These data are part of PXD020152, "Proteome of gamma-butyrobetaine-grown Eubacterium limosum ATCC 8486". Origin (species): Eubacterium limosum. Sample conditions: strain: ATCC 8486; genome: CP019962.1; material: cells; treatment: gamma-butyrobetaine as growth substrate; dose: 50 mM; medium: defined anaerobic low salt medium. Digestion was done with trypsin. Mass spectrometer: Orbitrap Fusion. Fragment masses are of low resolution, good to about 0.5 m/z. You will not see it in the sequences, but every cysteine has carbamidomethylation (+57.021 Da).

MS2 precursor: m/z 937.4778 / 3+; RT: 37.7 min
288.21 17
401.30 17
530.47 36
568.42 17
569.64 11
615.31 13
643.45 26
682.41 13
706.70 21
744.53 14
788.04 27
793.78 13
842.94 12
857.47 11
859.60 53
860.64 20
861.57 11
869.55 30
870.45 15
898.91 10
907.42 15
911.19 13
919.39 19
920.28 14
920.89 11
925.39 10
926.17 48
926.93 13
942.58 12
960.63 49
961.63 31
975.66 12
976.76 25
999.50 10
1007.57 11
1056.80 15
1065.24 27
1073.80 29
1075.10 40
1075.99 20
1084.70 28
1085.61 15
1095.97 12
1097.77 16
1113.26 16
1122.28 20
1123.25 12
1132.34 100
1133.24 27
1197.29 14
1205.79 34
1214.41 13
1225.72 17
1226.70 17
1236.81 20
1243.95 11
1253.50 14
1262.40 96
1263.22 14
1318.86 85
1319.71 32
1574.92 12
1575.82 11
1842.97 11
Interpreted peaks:
  1132.34 b21-H2O++
  1262.40 b23++
  1318.86 b24++
  859.60 y7
  960.63 y8
  926.17 b17++
  530.47 y4
  1205.79 b22++
  961.63 y8 M+1
  869.55 b16++
  1073.80 y9
  1084.70 b20++
  788.04 b15++
  1065.24 y18++
  643.45 y5
  976.76 b18++
  706.70 b14++
  860.64 y7 M+1
  1236.81 y10
  1122.28 y19++
  401.30 y3
  1225.72 b12
  568.42 b6
  1226.70 b12 M+1
  288.21 y2
  1097.77 b11
  1113.26 y19-H2O++
  907.42 y15++
  744.53 y6
  793.78 y13++
  682.41 b7
  1214.41 y21++
  942.58 y8-H2O
  1574.92 b15
  1575.82 b15 M+1
  857.47 y14++
Top candidate: AALQAINSDNVQGEYYLTDTIEILR
Confidence in the match: 99%
Modified residues: none
Mass error: -0.7 ppm
Bonds covered: 17 of 24
Protein match: Bifunctional protein GlmU (glmU, A0AAC9QTF8)
Protein positions: 182-206
Taxon: Eubacterium limosum
Measured neutral mass: 2809.412 Da
Stretches of unproven order: A1-Q4, A5-I6, S8-N10, G13-E14